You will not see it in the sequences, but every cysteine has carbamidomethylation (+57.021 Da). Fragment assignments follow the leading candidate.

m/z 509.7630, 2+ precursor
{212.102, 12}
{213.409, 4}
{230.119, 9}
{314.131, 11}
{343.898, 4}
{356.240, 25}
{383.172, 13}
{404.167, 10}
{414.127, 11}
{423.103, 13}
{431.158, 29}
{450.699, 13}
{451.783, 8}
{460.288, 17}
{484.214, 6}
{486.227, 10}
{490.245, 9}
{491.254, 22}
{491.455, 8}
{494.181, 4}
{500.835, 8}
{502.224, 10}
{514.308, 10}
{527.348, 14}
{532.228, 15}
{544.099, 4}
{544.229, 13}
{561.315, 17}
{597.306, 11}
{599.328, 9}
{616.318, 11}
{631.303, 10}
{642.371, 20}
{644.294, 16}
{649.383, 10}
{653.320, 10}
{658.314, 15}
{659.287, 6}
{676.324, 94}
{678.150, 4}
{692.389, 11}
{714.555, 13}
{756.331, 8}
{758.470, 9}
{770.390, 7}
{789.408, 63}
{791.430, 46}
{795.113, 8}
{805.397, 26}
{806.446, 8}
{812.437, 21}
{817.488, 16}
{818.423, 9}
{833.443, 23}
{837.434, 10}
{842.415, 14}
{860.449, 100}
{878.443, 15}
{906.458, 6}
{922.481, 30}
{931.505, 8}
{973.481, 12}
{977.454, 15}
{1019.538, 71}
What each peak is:
m/z 490.245: y4
m/z 676.324: y5 +W
m/z 789.408: y6 +L
m/z 860.449: y7 +A
m/z 931.505: y8 +A
m/z 644.294: b6
m/z 658.314: y5-H2O
m/z 659.287: y5-NH3
m/z 212.102: b3-H2O
m/z 486.227: internal ALWD
Assignment: SAALWDEVK - almost certain
Modified residues: none; Formula: C46H71N11O15; Precursor error: -1.6 ppm; Intensity explained: 31%; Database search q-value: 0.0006; Neutral mass: 1017.511 Da

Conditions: Digestion was done with trypsin. Data acquired on timsTOF Pro.